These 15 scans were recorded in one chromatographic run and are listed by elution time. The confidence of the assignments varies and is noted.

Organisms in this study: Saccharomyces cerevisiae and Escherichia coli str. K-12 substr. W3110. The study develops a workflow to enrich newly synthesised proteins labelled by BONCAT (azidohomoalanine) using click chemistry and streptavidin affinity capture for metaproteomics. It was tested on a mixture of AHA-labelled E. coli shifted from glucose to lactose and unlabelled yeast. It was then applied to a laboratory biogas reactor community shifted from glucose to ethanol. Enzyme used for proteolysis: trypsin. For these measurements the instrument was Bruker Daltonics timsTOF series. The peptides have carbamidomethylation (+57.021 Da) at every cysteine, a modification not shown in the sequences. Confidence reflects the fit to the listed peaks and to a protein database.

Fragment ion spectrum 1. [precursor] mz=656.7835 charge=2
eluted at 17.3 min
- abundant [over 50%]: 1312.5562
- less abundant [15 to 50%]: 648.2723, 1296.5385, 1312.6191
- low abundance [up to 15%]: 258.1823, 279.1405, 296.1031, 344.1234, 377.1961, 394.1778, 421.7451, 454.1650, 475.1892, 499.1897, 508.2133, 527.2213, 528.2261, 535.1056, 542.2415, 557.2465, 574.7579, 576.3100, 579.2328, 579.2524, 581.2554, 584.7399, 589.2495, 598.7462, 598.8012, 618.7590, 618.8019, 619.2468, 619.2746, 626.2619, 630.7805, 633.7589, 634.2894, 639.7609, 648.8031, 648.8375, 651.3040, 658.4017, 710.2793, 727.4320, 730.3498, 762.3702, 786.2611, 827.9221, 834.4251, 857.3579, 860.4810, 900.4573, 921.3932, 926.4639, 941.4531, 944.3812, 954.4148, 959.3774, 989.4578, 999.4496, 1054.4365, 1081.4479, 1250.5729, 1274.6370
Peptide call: YCEKEFSHNV
Est. probability: 65%
Observed mass: 1311.552 Da
Assignments:
  989.4578 y8
  710.2793 b5
  857.3579 b6
  944.3812 b7
  1081.4479 b8
  589.2495 b9-H2O++
  296.1031 a2
  648.2723 p-NH3++
  1312.5562 p

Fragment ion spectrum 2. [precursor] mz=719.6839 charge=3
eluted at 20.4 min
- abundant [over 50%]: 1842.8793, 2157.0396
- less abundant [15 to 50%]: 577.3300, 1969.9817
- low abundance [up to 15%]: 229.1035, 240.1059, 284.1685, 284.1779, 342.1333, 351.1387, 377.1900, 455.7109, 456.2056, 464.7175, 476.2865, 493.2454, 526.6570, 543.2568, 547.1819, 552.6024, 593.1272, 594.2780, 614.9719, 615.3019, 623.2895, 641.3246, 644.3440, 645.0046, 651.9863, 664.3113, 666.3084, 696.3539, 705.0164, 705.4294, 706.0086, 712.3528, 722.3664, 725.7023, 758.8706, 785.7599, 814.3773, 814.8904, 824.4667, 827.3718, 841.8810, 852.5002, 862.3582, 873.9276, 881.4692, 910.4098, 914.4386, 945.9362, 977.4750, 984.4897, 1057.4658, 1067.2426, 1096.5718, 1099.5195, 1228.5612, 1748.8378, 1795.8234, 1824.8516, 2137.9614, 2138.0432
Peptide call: GEKPTQEQYDEFKTTVTR
Est. probability: 90%
Share of listed intensity explained: 31% | Bond coverage: 7 of 17 | Observed mass: 2156.030 Da | Termini: one end was not made by the enzyme
Assignments:
  476.2865 y4
  577.3300 y5
  705.4294 y6
  852.5002 y7
  1096.5718 y9
  758.8706 y12++
  1842.8793 y15
  614.9719 y15+++
  641.3246 b6
  814.3773 y13-NH3++
  977.4750 y16-NH3++
  615.3019 y15+++ iso1

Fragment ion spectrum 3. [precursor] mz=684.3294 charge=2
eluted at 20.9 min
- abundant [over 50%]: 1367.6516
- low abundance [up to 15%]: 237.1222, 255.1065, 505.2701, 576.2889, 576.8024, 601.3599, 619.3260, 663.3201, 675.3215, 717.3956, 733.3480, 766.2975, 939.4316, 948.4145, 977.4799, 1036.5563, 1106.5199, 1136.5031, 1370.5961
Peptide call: SEDRYDLSAVGR
Est. probability: 90%
Share of listed intensity explained: 85% | Bond coverage: 5 of 11 | Observed mass: 1366.644 Da | Termini: one end was not made by the enzyme
Assignments:
  717.3956 y7
  1036.5563 y9
  576.2889 y10++
  766.2975 b6
  1136.5031 b10
  948.4145 b8-H2O
  675.3215 p-H2O++
  1367.6516 p

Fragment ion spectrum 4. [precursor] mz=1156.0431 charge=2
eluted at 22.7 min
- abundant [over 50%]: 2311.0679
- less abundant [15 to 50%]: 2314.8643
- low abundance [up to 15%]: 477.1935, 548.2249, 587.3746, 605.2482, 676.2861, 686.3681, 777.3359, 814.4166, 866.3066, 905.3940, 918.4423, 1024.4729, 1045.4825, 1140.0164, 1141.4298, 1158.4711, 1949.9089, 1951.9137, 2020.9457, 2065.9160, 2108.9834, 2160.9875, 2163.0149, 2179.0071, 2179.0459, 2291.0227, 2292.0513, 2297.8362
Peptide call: LMEIAQQQHAQQQTAGADASAN
Est. probability: 90%
Share of listed intensity explained: 65% | Bond coverage: 10 of 21 | Observed mass: 2310.072 Da | Termini: one end was not made by the enzyme
Assignments:
  477.1935 y5
  548.2249 y6
  605.2482 y7
  676.2861 y8
  777.3359 y9
  905.3940 y10
  814.4166 b7
  1949.9089 b18
  2020.9457 b19
  2179.0071 b21
  1045.4825 b20-H2O++
  2160.9875 b21-H2O
  2311.0679 p

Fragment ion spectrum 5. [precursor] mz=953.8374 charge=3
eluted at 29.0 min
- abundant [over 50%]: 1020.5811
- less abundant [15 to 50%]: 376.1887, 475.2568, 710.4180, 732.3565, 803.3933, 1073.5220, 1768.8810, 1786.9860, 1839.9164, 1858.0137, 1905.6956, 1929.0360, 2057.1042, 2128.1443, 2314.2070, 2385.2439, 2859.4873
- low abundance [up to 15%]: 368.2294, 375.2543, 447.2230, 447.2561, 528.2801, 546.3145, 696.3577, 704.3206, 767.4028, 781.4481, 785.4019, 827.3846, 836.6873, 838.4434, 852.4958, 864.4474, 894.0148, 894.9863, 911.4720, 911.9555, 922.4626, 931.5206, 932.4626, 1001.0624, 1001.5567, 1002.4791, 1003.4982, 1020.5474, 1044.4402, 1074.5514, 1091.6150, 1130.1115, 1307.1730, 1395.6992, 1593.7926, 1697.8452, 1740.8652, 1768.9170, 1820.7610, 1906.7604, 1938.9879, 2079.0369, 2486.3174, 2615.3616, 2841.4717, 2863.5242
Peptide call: VFEVAGEAGAAAPAAKQEAAPAAAPAPAAGVK
Est. probability: 90%
Share of listed intensity explained: 76% | Bond coverage: 15 of 31 | Observed mass: 2858.490 Da | Termini: one end was not made by the enzyme
Assignments:
  710.4180 y8
  781.4481 y9
  852.4958 y10
  1020.5811 y12
  1091.6150 y13
  546.3145 y13++
  1786.9860 y20
  1858.0137 y21
  1929.0360 y22
  2057.1042 y24
  2128.1443 y25
  2314.2070 y27
  2385.2439 y28
  1307.1730 y30++
  376.1887 b3
  475.2568 b4
  732.3565 b7
  803.3933 b8
  1002.4791 b11
  1073.5220 b12
  1697.8452 b18
  1768.8810 b19
  1839.9164 b20
  2079.0369 b23
  1020.5474 y24-NH3++
  528.2801 b5-H2O
  911.4720 b20-H2O++
  911.9555 b20-NH3++
  447.2561 a4
  2859.4873 p
  368.2294 internal-PAAK
  447.2230 internal-FEVA

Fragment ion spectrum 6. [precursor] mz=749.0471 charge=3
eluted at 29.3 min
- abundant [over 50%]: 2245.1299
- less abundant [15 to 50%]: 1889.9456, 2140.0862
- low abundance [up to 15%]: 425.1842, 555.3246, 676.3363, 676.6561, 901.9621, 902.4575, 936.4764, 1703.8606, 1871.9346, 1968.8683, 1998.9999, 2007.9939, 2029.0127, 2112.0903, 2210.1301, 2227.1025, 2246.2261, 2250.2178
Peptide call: unidentified
Observed mass: 2244.119 Da

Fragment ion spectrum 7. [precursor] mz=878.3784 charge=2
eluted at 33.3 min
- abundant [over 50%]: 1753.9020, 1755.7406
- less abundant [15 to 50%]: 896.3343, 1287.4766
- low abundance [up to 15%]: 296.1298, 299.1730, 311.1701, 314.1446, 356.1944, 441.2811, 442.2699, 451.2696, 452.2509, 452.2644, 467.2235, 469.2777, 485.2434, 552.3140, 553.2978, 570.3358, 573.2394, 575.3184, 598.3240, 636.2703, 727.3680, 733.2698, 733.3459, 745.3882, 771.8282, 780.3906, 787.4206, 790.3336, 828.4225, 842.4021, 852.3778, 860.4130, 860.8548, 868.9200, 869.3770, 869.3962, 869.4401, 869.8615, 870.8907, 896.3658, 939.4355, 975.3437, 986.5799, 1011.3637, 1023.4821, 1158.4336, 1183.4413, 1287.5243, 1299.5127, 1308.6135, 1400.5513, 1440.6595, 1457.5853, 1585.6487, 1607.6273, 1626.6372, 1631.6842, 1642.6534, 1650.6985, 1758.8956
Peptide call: IGQGIEFDYCCVHAS
Est. probability: 99%
Share of listed intensity explained: 66% | Bond coverage: 13 of 14 | Observed mass: 1754.742 Da | Termini: one end was not made by the enzyme
Assignments:
  314.1446 y3
  573.2394 y5
  733.2698 y6
  896.3343 y7
  1011.3637 y8
  1158.4336 y9
  1287.4766 y10
  1400.5513 y11
  1457.5853 y12
  1585.6487 y13
  1642.6534 y14
  299.1730 b3
  356.1944 b4
  469.2777 b5
  598.3240 b6
  745.3882 b7
  860.4130 b8
  1023.4821 b9
  790.3336 b13++
  1650.6985 b14
  296.1298 y3-H2O
  451.2696 b5-H2O
  452.2509 b5-NH3
  727.3680 b7-H2O
  842.4021 b8-H2O
  441.2811 a5
  869.3770 p-H2O++
  869.8615 p-NH3++
  1755.7406 p

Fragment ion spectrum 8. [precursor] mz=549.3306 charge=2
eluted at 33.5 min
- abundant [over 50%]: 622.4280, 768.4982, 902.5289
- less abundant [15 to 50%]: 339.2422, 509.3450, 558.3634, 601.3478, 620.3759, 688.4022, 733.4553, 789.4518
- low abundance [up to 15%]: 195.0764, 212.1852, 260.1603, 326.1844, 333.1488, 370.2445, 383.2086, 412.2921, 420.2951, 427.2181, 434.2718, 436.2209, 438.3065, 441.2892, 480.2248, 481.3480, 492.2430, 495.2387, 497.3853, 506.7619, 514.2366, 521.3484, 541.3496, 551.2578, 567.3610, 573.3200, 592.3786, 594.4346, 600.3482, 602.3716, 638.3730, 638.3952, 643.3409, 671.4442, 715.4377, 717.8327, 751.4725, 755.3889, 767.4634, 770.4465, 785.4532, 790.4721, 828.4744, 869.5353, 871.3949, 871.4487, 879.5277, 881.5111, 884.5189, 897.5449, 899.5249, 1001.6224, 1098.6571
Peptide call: SIEPLKVALQ
Est. probability: 99%
Share of listed intensity explained: 41% | Bond coverage: 6 of 9 | Observed mass: 1096.647 Da | Termini: one end was not made by the enzyme
Assignments:
  260.1603 y2
  558.3634 y5
  671.4442 y6
  768.4982 y7
  897.5449 y8
  427.2181 b4
  767.4634 b7
  751.4725 y7-NH3
  879.5277 y8-H2O
  412.2921 internal-LKVA
  438.3065 internal-PLKV
  509.3450 internal-PLKVA
  622.4280 internal-PLKVAL

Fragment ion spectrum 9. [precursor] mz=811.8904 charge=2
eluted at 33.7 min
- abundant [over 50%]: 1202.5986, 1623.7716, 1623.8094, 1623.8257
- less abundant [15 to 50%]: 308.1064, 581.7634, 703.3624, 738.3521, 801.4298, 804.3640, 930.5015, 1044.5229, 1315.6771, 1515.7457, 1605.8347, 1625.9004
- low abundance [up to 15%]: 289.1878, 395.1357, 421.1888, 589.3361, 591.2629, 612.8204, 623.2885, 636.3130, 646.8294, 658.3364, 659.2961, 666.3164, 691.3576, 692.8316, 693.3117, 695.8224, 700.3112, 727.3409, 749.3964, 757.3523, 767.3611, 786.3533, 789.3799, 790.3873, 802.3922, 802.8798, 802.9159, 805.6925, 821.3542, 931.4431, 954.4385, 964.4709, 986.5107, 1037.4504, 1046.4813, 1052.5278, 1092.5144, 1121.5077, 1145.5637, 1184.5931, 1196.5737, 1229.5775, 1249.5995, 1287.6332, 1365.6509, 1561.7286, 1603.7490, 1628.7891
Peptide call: FCIGTNQVDLDAAAK
Est. probability: 99%
Share of listed intensity explained: 27% | Bond coverage: 9 of 14 | Observed mass: 1621.766 Da | Termini: one end was not made by the enzyme
Assignments:
  289.1878 y3
  703.3624 y7
  930.5015 y9
  1044.5229 y10
  1145.5637 y11
  1202.5986 y12
  1315.6771 y13
  658.3364 y13++
  738.3521 y14++
  308.1064 b2
  421.1888 b3
  693.3117 b6
  821.3542 b7
  1184.5931 y12-H2O
  802.8798 p-H2O++

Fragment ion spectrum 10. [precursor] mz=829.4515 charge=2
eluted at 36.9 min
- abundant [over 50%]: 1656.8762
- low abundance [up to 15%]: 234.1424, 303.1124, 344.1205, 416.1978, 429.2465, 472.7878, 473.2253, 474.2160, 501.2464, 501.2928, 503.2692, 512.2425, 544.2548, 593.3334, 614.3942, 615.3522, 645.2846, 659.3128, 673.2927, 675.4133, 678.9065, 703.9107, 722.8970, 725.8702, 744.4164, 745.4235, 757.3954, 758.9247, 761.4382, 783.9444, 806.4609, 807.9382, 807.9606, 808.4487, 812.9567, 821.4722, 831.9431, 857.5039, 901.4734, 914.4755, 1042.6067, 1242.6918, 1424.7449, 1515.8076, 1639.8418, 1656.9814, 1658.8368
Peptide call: [Carbamyl]-VCLGAEKIPSINVSK
Est. probability: 40%
Observed mass: 1656.888 Da
Assignments:
  234.1424 y2
  744.4164 y7
  857.5039 y8
  593.3334 y11++
  1242.6918 y12
  1515.8076 y14
  303.1124 b2
  416.1978 b3
  473.2253 b4
  544.2548 b5
  673.2927 b6
  914.4755 b8
  1424.7449 b13
  429.2465 y4-H2O

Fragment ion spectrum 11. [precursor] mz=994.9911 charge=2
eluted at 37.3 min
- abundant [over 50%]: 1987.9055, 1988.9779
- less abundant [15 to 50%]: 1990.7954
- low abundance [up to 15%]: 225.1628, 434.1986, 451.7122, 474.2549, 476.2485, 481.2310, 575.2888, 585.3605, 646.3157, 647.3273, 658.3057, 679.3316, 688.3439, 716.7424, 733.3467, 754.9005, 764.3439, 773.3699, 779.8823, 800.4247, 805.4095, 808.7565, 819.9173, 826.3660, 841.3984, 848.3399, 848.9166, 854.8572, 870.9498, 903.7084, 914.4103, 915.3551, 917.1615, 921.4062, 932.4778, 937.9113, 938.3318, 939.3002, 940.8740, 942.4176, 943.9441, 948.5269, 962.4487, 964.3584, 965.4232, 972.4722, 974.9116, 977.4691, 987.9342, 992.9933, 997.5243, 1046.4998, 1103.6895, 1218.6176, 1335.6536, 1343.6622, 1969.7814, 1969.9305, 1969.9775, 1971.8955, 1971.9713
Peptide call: AGADFIAPSAAMDGQVQAIR
Est. probability: 25%
Alternative assignments: QGTSGSKIQTSTETGNQHK 5%
The fragments do not clearly separate these candidates.
Observed mass: 1987.968 Da
Assignments (first sequence):
  1343.6622 y13
  575.2888 b6
  646.3157 b7
  972.4722 b11
  1988.9779 p

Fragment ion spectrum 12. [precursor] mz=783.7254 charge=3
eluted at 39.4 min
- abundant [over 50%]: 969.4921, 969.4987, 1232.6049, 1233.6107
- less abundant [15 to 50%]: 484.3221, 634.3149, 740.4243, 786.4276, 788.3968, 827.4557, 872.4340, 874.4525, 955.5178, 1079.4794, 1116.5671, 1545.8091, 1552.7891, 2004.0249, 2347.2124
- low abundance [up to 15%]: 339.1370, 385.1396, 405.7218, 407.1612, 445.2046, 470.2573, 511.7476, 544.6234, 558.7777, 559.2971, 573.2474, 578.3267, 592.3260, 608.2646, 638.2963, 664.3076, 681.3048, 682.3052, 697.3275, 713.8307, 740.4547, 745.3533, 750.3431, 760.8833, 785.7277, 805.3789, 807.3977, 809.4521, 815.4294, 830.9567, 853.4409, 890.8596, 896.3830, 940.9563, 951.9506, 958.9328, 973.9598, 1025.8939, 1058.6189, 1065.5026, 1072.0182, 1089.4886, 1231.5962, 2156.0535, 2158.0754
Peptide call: EVRELLSQYDFPGDDTPIVR
Est. probability: 90%
Share of listed intensity explained: 35% | Bond coverage: 9 of 19 | Observed mass: 2348.154 Da | Termini: one end was not made by the enzyme
Assignments:
  484.3221 y4
  815.4294 y7
  872.4340 y8
  969.4987 y9
  1116.5671 y10
  558.7777 y10++
  1231.5962 y11
  805.3789 y14++
  740.4243 b6
  827.4557 b7
  955.5178 b8
  1233.6107 b10
  973.9598 y17-H2O++
  809.4521 b7-H2O
  405.7218 b7-NH3++

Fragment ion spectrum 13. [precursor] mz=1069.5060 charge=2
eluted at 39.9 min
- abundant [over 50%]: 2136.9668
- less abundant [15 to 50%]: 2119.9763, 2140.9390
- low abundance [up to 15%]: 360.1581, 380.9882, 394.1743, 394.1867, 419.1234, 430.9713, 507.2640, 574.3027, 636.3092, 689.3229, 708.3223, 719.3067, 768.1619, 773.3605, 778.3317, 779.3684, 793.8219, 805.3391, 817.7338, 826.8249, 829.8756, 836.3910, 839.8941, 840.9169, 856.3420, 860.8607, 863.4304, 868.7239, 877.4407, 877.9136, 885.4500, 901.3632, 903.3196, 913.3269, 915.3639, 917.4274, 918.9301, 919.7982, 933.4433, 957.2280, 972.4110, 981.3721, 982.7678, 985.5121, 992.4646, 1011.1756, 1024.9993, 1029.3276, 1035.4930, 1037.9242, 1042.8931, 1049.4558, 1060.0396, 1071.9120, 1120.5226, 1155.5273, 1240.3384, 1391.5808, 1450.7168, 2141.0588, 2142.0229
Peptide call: MIDLSEESLQENIEICSK
Est. probability: 90%
Share of listed intensity explained: 13% | Bond coverage: 8 of 17 | Observed mass: 2136.997 Da | Termini: one end was not made by the enzyme
Assignments:
  394.1743 y3
  507.2640 y4
  636.3092 y5
  863.4304 y7
  992.4646 y8
  1120.5226 y9
  360.1581 b3
  689.3229 b6

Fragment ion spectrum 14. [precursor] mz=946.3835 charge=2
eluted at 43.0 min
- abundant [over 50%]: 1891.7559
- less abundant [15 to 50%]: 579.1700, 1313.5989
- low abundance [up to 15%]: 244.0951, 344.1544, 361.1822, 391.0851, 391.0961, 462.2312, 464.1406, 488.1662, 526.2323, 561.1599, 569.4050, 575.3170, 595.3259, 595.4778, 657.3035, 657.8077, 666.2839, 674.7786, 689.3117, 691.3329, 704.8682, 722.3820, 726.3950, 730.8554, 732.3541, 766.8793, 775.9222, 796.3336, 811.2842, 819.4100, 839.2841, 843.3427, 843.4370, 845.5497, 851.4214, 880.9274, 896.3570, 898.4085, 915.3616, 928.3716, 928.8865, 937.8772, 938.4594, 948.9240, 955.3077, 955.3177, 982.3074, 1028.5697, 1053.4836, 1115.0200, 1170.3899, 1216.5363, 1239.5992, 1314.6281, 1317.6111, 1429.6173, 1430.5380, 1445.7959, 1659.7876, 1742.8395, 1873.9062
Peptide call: TSDCDPYDSEFITGER
Est. probability: 99%
Share of listed intensity explained: 69% | Bond coverage: 10 of 15 | Observed mass: 1890.752 Da | Termini: one end was not made by the enzyme
Assignments:
  361.1822 y3
  462.2312 y4
  575.3170 y5
  722.3820 y6
  851.4214 y7
  938.4594 y8
  1053.4836 y9
  1216.5363 y10
  1313.5989 y11
  657.3035 y11++
  464.1406 b4
  579.1700 b5
  839.2841 b7
  1170.3899 b10
  1430.5380 b12
  344.1544 y3-NH3
  843.3427 y14-H2O++
  561.1599 b5-H2O
  937.8772 p-NH3++
  1891.7559 p
  657.8077 y11++ iso1

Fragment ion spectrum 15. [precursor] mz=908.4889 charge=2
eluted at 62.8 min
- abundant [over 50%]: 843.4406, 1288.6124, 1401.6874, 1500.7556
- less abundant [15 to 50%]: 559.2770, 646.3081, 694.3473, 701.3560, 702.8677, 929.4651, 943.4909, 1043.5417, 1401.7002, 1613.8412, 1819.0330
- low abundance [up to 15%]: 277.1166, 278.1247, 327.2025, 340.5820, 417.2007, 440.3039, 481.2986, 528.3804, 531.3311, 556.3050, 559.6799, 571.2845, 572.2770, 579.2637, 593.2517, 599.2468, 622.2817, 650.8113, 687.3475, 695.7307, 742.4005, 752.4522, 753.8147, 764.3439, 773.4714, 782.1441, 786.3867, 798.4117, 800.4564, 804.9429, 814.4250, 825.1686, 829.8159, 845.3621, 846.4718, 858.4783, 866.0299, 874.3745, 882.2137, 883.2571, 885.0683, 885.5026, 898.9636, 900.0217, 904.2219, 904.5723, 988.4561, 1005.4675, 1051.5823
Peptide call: DIMDAGKLVTDELVIAL
Est. probability: 60%
Observed mass: 1814.963 Da
Assignments:
  528.3804 y5
  943.4909 b9
  1288.6124 b12
  1401.6874 b13
  701.3560 b13++
  1500.7556 b14
  1613.8412 b15
  571.2845 b11-H2O++
  798.4117 b15-H2O++